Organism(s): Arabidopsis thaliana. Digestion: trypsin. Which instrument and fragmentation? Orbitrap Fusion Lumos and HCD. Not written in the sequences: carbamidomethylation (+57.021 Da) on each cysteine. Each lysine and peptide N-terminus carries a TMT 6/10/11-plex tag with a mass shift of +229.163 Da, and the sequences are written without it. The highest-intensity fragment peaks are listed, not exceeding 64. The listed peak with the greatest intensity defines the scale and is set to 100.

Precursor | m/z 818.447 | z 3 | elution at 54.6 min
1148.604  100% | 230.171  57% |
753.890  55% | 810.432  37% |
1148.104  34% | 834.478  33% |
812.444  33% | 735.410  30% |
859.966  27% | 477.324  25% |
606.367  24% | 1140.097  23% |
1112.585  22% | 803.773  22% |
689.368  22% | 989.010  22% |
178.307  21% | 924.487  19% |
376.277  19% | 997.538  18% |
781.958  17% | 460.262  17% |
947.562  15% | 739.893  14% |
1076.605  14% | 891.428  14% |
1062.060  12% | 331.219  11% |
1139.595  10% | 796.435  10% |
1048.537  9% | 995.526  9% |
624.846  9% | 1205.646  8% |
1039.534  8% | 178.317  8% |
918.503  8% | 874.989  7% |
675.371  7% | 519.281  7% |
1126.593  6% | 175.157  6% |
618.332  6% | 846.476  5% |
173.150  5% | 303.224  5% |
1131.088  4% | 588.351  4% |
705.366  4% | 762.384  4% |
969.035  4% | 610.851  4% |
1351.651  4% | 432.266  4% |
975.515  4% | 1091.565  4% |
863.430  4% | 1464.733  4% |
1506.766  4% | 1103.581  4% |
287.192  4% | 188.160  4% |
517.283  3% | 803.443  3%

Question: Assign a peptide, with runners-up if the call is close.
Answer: TEGTSGEKEEIVEETK
Confidence: firm
Other possibilities: none in contention

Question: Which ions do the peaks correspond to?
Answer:
mz,ion
376.277,y1
477.324,y2
606.367,y3
735.410,y4
834.478,y5
947.562,y6
1076.605,y7
1205.646,y8
781.958,y9++
846.476,y10++
874.989,y11++
918.503,y12++
969.035,y13++
997.538,y14++
1062.060,y15++
331.219,b1
460.262,b2
517.283,b3
618.332,b4
705.366,b5
762.384,b6
891.428,b7
624.846,b8++
689.368,b9++
1506.766,b10
753.890,b10++
810.432,b11++
859.966,b12++
924.487,b13++
989.010,b14++
1039.534,b15++
588.351,y3-H2O
303.224,a1
432.266,a2
863.430,a7
812.444,precursor-H2O+++
230.171,whole tag